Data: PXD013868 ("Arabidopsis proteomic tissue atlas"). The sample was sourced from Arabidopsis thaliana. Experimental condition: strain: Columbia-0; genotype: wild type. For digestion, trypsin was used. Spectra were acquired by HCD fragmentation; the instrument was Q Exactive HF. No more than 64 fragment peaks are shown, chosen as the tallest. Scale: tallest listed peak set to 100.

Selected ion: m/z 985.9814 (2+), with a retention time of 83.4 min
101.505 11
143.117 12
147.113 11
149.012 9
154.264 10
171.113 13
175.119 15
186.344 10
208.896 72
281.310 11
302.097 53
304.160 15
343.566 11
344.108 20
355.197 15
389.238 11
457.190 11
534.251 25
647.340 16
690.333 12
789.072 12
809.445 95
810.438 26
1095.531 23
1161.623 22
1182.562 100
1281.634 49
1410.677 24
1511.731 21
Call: GITTSTEVSSFDVITEER [confident, 99%]
Modified residues: none | Molecular formula: C83H135N21O34 | Theoretical neutral mass: 1969.9480 Da | Explained intensity: 46% | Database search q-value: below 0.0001 | From protein: SUPPRESSOR OF ABI3-5 (SUA, F4JCU0) | Protein positions: 907-924 | Species: Arabidopsis thaliana | Observed mass: 1969.948 Da
Labelled peaks: a2 at 143.117, b2 at 171.113, y1 at 175.119, y2 at 304.160, b4-H2O at 355.197, y4 at 534.251, y5 at 647.340, b7 at 690.333, y9 at 1095.531, y10 at 1182.562, y11 at 1281.634, y12 at 1410.677, y13 at 1511.731